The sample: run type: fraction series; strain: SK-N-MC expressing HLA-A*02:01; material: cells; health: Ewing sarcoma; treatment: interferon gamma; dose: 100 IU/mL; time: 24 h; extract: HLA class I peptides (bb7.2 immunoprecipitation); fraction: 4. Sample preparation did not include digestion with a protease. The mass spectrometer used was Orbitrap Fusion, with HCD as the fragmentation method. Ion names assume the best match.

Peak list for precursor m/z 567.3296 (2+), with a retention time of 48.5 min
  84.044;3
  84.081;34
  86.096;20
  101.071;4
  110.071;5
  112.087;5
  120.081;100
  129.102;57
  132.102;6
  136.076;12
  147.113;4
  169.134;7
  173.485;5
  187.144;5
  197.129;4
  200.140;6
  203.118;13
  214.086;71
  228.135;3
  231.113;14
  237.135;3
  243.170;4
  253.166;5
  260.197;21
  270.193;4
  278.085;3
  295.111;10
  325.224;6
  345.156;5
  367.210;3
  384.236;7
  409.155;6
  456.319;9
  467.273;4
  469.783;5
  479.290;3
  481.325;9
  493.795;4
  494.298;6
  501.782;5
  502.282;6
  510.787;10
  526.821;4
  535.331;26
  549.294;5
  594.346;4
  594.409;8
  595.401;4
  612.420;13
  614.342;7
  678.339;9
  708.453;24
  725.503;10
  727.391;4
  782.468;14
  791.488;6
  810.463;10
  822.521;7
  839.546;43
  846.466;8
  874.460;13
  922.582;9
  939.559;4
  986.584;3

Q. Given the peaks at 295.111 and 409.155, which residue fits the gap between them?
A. A residue mass of 114.043, that of asparagine (N), matches the observed gap of 114.044.

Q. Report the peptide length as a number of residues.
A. Number of residues: 9.

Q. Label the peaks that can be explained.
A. 132.10 = y1+ +L; 260.20 = y2+ +K; 456.32 = y4+ +PV; 612.42 = y5+ +R; 725.50 = y6+ +I; 839.55 = y7+ +N; 986.58 = y8+ +M[+15.9949]; 493.80 = y8++; 295.11 = b2+ +FM[+15.9949]; 409.16 = b3+ +N; 678.34 = b5+ +IR; 874.46 = b7+ +PV; 501.78 = b8++ +K; 243.17 = y2-NH3+; 822.52 = y7-NH3+; 922.58 = y8-CH4SO+; 231.11 = b2-CH4SO+; 345.16 = b3-CH4SO+; 614.34 = b5-CH4SO+; 810.46 = b7-CH4SO+; 846.47 = a7+; 535.33 = prec-CH4SO++; 325.22 = int PVK; 384.24 = int NIR; 481.33 = int RPVK; 84.08 = imm(K-NH3); 86.10 = imm(L/I); 112.09 = imm(R-NH3); 120.08 = imm(F); 502.28 = b8++ M+1

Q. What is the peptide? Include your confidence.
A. FM[+15.9949]NIRPVKL
Probability correct: 0.99

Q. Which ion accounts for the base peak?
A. It is imm(F) at m/z 120.081: the immonium ion of phenylalanine.